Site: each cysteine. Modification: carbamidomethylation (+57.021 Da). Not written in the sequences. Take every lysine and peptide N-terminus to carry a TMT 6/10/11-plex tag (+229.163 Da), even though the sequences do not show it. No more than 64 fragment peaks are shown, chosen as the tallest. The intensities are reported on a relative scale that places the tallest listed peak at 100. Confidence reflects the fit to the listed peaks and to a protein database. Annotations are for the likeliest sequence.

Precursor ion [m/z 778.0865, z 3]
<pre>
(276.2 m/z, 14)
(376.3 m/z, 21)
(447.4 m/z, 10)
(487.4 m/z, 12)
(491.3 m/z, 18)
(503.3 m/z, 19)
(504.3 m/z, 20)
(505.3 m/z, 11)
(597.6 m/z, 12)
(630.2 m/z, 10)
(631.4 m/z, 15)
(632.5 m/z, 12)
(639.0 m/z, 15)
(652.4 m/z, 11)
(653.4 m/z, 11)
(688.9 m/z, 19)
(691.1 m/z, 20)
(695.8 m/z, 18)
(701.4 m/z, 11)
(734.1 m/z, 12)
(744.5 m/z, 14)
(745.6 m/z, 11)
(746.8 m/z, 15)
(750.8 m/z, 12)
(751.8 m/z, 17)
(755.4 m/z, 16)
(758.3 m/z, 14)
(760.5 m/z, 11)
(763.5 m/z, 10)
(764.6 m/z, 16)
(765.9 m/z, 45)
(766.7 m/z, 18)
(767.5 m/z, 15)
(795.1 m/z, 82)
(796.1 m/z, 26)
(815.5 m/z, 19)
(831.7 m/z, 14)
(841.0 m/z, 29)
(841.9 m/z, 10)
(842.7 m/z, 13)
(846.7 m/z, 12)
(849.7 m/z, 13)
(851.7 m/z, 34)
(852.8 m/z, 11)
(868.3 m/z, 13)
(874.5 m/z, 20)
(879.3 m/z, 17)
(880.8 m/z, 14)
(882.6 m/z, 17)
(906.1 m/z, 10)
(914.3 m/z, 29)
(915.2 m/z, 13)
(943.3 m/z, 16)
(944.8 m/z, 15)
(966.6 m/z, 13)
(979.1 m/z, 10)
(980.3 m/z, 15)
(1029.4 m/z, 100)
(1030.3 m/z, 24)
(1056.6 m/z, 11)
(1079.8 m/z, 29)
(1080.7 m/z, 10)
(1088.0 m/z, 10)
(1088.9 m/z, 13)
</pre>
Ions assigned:
mz,ion
276.2,y2+
503.3,y4+
631.4,y5+
744.5,y6+
815.5,y7+
1056.6,y9+
491.3,b2+
639.0,b10++
795.1,b13++
851.7,b14++
1029.4,b17++
1079.8,b18++
ID: NFPGSSQSEIIQAIQNLTR
Confidence: 90%
Molecular formula: C98[13C]4H167N28[15N]O33
Calculated monoisotopic mass: 2331.2386 Da
Intensity explained: 32%
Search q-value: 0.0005
Source protein: Rho guanine nucleotide exchange factor 28 (ARHGEF28, Q8N1W1)
Organism: Homo sapiens

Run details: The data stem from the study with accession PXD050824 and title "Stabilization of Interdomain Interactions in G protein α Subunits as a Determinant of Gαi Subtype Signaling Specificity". Biological source: Homo sapiens. The digest was prepared with trypsin. Mass spectrometer: Orbitrap Fusion. Fragmentation method: CID. Expect fragment mass errors of up to 0.5 m/z.